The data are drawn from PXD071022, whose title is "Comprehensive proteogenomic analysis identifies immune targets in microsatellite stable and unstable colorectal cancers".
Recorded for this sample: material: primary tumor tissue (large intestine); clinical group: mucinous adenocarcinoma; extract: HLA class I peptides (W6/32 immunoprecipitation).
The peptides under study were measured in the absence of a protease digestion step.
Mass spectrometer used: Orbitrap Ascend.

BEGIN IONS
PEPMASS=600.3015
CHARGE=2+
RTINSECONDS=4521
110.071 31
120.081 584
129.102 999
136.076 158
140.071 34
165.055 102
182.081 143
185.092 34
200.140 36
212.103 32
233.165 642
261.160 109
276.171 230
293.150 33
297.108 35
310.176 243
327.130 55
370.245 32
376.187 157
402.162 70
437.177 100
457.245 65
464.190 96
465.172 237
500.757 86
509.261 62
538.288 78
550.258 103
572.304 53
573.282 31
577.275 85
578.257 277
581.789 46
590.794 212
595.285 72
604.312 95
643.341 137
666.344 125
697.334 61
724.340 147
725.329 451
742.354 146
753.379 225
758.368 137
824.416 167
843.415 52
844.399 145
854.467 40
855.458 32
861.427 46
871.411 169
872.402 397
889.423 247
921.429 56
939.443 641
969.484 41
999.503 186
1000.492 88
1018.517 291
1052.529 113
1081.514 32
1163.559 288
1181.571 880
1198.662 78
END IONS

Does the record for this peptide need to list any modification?
No reportable modification.

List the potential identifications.
FLDASGAKLDY, probability 0.99

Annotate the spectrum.
mz,ion
120.081,imm. F
136.076,imm. Y
182.081,y1
233.165,a2
261.160,b2
297.108,y2
370.245,internal GAKL
376.187,b3
500.757,b10-H2O++
538.288,y4
666.344,y6
753.379,y7
824.416,y8
921.429,y9-H2O
939.443,y9
1018.517,b10
1052.529,y10

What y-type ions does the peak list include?
y1, y2, y4, y6, y7, y8, y9 and y10.